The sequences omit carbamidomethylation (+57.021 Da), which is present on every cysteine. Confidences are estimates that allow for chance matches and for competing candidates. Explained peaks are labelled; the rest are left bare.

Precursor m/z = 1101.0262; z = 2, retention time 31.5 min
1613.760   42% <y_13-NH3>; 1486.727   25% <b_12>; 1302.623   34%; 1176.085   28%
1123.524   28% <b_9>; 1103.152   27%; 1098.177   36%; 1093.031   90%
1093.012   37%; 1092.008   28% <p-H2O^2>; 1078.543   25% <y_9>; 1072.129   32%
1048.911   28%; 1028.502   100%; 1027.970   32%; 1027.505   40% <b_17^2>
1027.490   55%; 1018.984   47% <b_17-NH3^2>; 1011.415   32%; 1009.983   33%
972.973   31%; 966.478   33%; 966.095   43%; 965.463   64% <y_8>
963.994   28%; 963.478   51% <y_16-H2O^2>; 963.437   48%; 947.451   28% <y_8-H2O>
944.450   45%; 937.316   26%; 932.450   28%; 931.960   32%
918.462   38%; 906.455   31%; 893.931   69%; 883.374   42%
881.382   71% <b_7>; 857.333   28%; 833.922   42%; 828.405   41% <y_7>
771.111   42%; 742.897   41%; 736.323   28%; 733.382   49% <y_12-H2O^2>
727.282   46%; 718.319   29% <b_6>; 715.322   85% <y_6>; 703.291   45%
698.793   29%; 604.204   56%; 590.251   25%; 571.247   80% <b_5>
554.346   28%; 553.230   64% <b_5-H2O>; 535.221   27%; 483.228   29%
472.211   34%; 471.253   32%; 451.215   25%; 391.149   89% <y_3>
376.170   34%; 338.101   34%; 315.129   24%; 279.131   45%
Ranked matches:
#1 EQQNAFYEILHLPNLNEE	99%
Calculated mass: 2200.0437 Da
Error: -2.6 ppm
Intensity explained: 34%
Bond coverage: 9 of 17
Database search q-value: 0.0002
Source protein: Immunoglobulin G-binding protein A (spa, P38507)
Position in protein: 219-236
Taxon: Staphylococcus aureus
Precursor neutral mass: 2200.038 Da
Cleavage: one end was not made by the enzyme
Stretches of unproven order: E1-A5, E8-I9, P13-L15, N16-E17

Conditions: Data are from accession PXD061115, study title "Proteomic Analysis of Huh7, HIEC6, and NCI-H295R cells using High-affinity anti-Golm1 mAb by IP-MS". organism=Homo sapiens. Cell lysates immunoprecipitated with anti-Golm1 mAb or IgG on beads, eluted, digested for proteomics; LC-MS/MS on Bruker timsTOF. Conditions of this sample: strain: NCI-H295R; treatment: anti-Golm1 (GP73) antibody pull-down; extract: immunoprecipitation. Enzyme: trypsin. What were the spectra measured on? Bruker Daltonics timsTOF series.